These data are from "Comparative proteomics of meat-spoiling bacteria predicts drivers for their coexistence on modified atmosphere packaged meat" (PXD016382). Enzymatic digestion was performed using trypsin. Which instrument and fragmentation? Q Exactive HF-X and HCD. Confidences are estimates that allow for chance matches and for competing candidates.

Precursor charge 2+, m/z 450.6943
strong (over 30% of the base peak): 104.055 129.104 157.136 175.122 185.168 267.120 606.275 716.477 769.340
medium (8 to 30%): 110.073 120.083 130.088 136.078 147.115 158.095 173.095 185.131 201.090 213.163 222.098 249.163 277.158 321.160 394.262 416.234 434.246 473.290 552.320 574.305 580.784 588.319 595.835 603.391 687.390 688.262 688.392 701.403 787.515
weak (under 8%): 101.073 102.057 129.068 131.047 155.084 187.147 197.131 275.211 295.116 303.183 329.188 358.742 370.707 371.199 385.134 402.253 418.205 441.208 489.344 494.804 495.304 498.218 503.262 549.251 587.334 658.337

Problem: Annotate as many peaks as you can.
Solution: 175.122: y1 +R, 549.251: y4 +MNE, 606.275: y5 +G, 769.340: y6 +Y, 295.116: b2 +MY, 158.095: y1-NH3, 267.120: a2, 102.057: immonium E, 104.055: immonium M, 136.078: immonium Y

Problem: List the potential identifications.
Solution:
1. MYGMNER (prob. 0.99)

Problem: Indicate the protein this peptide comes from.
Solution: Small ribosomal subunit protein uS4 (rpsD, A0AAW8R8L7, Carnobacterium divergens), residues 60 to 66 (other genes whose proteins hold it: 1).

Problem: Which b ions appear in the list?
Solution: b2.